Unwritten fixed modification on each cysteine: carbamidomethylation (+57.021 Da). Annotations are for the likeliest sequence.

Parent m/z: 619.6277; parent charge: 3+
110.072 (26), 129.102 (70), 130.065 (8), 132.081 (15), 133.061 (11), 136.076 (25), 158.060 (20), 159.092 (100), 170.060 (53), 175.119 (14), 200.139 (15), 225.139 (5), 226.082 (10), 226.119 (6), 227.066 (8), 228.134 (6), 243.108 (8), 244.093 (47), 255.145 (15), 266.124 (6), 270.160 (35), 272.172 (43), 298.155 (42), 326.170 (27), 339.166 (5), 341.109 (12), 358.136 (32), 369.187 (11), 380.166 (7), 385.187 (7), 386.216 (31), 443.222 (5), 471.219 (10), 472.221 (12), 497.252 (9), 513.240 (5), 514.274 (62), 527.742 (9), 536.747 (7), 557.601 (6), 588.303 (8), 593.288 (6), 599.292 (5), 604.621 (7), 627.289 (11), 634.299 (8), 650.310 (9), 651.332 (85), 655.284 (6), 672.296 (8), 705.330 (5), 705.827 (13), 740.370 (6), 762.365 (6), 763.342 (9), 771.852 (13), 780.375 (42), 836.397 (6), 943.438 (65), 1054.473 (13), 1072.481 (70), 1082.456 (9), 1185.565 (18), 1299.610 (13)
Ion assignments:
y1 +R 175.119
y2 +P 272.172
y3 +N 386.216
y4 +Q 514.274
y5 +H 651.332
y5²⁺ 326.170
y6 +E 780.375
y7 +Y 943.438
y7²⁺ 472.221
y8 +E 1072.481
y8²⁺ 536.747
y9 +I 1185.565
y9²⁺ 593.288
y10 +N 1299.610
y10²⁺ 650.310
y12²⁺ +DQ 771.852
y13³⁺ +K 557.601
y2-NH3 255.145
y3-NH3 369.187
y4-NH3 497.252
y5-NH3 634.299
y6-H2O 762.365
y6-NH3 763.342
y8-H2O 1054.473
y8-H2O²⁺ 527.742
y11-H2O²⁺ 705.330
y11-NH3²⁺ 705.827
b2-NH3 298.155
b5-NH3 655.284
int. NI-CO 200.139
int. NI 228.134
int. QN 243.108
int. DQ 244.093
int. HQ 266.124
int. DQN 358.136
int. HQN 380.166
int. DQNI 471.219
immonium H 110.072
immonium Y 136.076
immonium W 159.092
Best candidate: WKDQNIEYEHQNPR, probability 99%
Elemental formula: C81H117N25O26
Calculated mass: 1855.8602 Da
Explained intensity: 74%
Bond coverage: 12 of 13
Residues the ladder does not order: D3-Q4

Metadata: Sample details: run type: standard. Fragmentation = HCD. No biological sample was used; the peptides were synthesised.